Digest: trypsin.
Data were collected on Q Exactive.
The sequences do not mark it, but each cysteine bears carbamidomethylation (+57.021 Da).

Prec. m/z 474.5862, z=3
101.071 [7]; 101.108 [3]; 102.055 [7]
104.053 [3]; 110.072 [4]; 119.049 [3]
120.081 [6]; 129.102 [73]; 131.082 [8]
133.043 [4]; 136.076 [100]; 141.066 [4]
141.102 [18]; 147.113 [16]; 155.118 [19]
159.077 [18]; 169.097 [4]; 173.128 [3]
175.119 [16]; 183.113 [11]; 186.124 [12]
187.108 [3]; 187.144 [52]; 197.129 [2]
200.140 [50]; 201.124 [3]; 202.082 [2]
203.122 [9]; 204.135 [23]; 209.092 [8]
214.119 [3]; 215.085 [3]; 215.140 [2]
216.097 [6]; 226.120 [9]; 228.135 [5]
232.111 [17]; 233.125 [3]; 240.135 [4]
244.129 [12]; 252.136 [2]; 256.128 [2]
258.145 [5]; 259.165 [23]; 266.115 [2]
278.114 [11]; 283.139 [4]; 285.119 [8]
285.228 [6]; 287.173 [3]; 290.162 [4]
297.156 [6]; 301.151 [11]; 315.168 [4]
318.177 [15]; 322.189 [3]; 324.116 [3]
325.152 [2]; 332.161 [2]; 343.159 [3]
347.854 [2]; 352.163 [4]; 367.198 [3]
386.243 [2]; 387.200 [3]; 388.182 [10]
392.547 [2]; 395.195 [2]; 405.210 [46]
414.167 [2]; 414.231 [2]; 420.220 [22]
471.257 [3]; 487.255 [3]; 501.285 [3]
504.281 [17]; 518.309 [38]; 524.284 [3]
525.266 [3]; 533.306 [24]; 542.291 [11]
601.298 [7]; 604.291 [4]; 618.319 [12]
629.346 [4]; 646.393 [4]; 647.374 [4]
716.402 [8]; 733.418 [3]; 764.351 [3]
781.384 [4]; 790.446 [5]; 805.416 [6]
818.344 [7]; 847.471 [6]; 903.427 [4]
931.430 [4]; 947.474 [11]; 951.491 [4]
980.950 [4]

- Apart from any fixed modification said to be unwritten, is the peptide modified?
  No.

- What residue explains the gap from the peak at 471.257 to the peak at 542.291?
  That is a gap of 71.034, so it matches alanine (A) (residue mass 71.037).

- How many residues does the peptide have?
  Residues: 13.

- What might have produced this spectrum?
  1) NIDKAVYNVSNGK - 0.99

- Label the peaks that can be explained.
  147.113 = y1, 204.135 = y2, 318.177 = y3, 405.210 = y4, 504.281 = y5, 618.319 = y6, 781.384 = y7, 951.491 = y9, 228.135 = b2, 343.159 = b3, 471.257 = b4, 542.291 = b5, 129.102 = y1-18, 186.124 = y2-18, 187.108 = y2-17, 301.151 = y3-17, 387.200 = y4-18, 388.182 = y4-17, 487.255 = y5-17, 244.129 = y5-17^2, 601.298 = y6-17, 764.351 = y7-17, 325.152 = b3-18, 524.284 = b5-18, 525.266 = b5-17, 200.140 = a2, 315.168 = a3, 101.108 = K immonium, 136.076 = Y immonium
Probably co-isolated: TGGSLLGTSR (2+), giving 159.077 = b2, 175.119 = y1, 216.097 = b3, 420.220 = y4, 533.306 = y5, 646.393 = y6, 733.418 = y7, 790.446 = y8